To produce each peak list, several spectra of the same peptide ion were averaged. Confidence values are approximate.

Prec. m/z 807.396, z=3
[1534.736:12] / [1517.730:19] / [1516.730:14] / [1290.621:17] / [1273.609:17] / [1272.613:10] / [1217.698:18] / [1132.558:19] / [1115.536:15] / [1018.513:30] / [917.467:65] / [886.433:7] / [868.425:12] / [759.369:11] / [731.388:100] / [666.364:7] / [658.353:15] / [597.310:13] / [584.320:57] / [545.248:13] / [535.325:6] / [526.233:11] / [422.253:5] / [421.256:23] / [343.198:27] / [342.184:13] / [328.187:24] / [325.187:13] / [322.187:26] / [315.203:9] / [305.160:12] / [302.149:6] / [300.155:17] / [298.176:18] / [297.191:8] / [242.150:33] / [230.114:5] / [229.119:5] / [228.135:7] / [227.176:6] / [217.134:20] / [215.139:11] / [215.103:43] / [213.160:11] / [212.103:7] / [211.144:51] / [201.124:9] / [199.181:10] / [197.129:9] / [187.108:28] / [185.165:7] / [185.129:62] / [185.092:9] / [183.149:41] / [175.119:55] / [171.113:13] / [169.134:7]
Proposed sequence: ALGTPLMSDPFGTNTWFYVFR - high
PTMs: none
Molecular formula: C115H162N26O30S
Monoisotopic mass: 2419.1671 Da
Organism: Escherichia coli
Assigned peaks:
int(LG): 171.113
y1+: 175.119
int(PL-CO): 183.149
b2+: 185.129
int(PL): 211.144
b3+: 242.150
int(PFG): 302.149
y2-NH3+: 305.160
a4+: 315.203
y2+: 322.187
b4-H2O+: 325.187
int(PLM): 342.184
b4+: 343.198
y3+: 421.256
y3+ isotope: 422.253
b6-H2O+: 535.325
y4+: 584.320
b7-H2O+: 666.364
y5+: 731.388
y12-NH3++: 759.369
b9-H2O+: 868.425
b9+: 886.433
y6+: 917.467
y7+: 1018.513
y8-NH3+: 1115.536
y8+: 1132.558
y10-H2O+: 1272.613
y10-NH3+: 1273.609
y10+: 1290.621
y12-H2O+: 1516.730
y12-NH3+: 1517.730
y12+: 1534.736

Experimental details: The sample derives from Escherichia coli. Fragmentation was done with HCD.